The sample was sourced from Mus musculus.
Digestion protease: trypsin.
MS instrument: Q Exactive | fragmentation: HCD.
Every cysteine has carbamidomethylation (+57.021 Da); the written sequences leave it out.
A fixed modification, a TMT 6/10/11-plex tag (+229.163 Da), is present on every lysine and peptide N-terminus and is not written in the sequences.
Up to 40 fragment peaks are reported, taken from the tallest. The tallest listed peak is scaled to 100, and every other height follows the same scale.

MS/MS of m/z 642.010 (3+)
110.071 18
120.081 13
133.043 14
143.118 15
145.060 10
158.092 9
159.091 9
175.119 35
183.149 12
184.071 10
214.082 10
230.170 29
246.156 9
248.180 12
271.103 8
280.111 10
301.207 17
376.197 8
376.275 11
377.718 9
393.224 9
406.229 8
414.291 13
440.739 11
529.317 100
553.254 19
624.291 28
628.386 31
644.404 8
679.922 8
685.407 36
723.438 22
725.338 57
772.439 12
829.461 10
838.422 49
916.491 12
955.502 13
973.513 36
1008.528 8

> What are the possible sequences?
ALDVGSGSGILTACFAR
How sure: firm, 99%

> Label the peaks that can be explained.
* 529.317 = b3
* 725.338 = y6
* 838.422 = y7
* 685.407 = b5
* 973.513 = b9
* 175.119 = y1
* 628.386 = b4
* 230.170 = cleaved tag
* 624.291 = y5
* 553.254 = y4
* 301.207 = b1
* 133.043 = imm. C(cam)
* 414.291 = b2
* 955.502 = b9-H2O
* 120.081 = imm. F
* 916.491 = b8
* 772.439 = b6
* 829.461 = b7
* 145.060 = int(GS)
* 246.156 = y2
* 393.224 = y3
* 158.092 = y1-NH3
* 376.197 = y3-NH3
* 1008.528 = y9